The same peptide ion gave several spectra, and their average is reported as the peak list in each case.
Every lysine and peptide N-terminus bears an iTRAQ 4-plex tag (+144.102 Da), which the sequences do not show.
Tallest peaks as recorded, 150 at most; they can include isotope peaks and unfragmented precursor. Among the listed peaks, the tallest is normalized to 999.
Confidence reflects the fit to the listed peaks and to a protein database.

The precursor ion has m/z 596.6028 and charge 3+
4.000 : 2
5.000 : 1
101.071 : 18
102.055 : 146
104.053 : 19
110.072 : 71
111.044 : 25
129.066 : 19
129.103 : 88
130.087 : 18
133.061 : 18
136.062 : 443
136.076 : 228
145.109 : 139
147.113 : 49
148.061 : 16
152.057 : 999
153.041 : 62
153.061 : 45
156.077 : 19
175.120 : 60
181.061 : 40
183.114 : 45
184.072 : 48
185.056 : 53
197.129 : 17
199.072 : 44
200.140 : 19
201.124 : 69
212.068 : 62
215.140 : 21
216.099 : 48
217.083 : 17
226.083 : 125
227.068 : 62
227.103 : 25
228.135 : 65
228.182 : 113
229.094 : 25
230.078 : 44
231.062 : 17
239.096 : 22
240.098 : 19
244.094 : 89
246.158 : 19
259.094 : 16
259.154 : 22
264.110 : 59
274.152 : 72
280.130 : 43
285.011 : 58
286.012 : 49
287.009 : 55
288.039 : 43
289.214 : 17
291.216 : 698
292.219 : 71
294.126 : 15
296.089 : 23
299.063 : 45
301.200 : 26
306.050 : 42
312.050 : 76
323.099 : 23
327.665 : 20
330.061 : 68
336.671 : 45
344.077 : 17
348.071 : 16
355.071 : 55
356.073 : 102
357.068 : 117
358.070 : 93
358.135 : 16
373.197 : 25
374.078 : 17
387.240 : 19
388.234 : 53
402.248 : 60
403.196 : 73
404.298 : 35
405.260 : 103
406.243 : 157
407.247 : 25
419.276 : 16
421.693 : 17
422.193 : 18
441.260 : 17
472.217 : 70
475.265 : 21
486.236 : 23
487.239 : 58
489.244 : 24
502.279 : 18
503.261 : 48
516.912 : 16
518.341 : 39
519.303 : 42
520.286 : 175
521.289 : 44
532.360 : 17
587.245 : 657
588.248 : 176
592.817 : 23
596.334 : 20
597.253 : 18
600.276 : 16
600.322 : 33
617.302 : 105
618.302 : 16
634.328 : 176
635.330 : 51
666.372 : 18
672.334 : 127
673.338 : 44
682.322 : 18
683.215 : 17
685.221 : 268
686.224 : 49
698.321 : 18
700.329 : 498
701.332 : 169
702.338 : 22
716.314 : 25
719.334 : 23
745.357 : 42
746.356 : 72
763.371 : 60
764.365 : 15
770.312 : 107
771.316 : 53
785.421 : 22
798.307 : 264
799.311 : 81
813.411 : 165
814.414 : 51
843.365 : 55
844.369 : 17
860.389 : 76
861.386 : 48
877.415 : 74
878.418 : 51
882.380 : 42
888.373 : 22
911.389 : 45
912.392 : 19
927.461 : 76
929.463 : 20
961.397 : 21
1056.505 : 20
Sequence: EES[Phospho]DLLNENNDK (0.99)
Modifications: phosphorylation on S3
Formula: C64[13C]6H115N18[15N]2O32P
Calculated mass: 1786.7866 Da
Matched intensity: 52%
Bonds covered: 10 of 11
Residues whose order the peaks leave open: S3-D4
Assignments: 291.216 (y1); 587.245 (b4-H3PO4); 700.329 (b5-H3PO4); 685.221 (b4); 798.307 (b5); 634.328 (y4); 588.248 (b4-H3PO4 isotope); 520.286 (y3); 701.332 (b5-H3PO4 isotope); 813.411 (b6-H3PO4); 406.243 (y2); 102.055 (E immonium); 145.109 (cleaved tag); 226.083 (internal NE-H2O); 770.312 (a5); 617.302 (y4-NH3); 244.094 (internal NE); 799.311 (b5 isotope); 927.461 (b7-H3PO4); 860.389 (y6-NH3); 877.415 (y6); 403.196 (b2); 274.152 (b1); 292.219 (y1 isotope); 472.217 (b3-H3PO4); 228.135 (internal LN); 763.371 (y5); 487.239 (y7-NH3 2+); 771.316 (a5 isotope); 388.234 (y2-H2O); 814.414 (b6-H3PO4 isotope); 878.418 (y6 isotope); 635.330 (y4 isotope); 686.224 (b4 isotope); 216.099 (internal NE-CO); 503.261 (y3-NH3); 861.386 (y6-NH3 isotope); 911.389 (b6); 230.078 (internal ND); 521.289 (y3 isotope); 745.357 (y5-H2O); 229.094 (internal NN); 407.247 (y2 isotope); 702.338 (b5-H3PO4 2nd isotope); 1056.505 (b8-H3PO4); 912.392 (b6 isotope); 246.158 (a1); 200.140 (internal LN-CO); 502.279 (y3-H2O); 618.302 (y4-NH3 isotope); 358.135 (internal NEN); 764.365 (y5 isotope)

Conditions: The biological source of the sample is Plasmodium falciparum. Note that fragmentation was by HCD.